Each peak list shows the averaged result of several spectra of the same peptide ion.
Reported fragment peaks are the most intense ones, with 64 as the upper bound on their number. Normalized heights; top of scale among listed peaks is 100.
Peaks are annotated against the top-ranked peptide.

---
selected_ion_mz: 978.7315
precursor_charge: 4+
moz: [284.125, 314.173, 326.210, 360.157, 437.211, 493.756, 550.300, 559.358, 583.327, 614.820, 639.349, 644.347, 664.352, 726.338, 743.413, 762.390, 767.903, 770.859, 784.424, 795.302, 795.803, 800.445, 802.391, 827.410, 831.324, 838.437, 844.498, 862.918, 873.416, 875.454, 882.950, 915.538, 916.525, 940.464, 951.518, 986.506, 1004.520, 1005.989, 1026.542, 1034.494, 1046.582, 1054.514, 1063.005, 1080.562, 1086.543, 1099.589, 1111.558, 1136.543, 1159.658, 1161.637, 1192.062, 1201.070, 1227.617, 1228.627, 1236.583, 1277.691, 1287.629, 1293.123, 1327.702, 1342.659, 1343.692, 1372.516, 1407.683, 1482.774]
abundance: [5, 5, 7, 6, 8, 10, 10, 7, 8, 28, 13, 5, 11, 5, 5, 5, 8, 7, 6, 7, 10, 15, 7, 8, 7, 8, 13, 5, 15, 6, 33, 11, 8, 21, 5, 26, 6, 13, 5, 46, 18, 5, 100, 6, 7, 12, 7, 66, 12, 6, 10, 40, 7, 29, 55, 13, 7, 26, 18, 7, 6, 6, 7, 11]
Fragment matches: y19²⁺ 1063.01 | y20²⁺ 1136.54 | y22²⁺ 1236.58 | y18²⁺ 1034.49 | y21²⁺ 1201.07 | y15²⁺ 882.95 | b11 1228.63 | b11²⁺ 614.82 | b9 986.51 | y23²⁺ 1293.12 | y16²⁺ 940.46 | b12 1327.70 | b8 873.42 | y17²⁺ 1005.99 | y10 1277.69 | y10²⁺ 639.35 | b10 1099.59 | b12²⁺ 664.35 | b9²⁺ 493.76 | b10²⁺ 550.30 | y21-H2O²⁺ 1192.06 | b8²⁺ 437.21 | y13²⁺ 767.90 | b7 802.39 | y24²⁺ 1342.66 | IAE internal 314.17
Top candidate: MAKDVEQALLEVIAEFGGMDTEAADEFLSELRVER
Probability: 90%
Modified residues: none | Monoisotopic mass: 3910.8969 Da | Backbone bonds with an ion: 16 of 34 | Organism: Escherichia coli

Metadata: Species of origin: Escherichia coli. For these spectra the fragmentation method was HCD.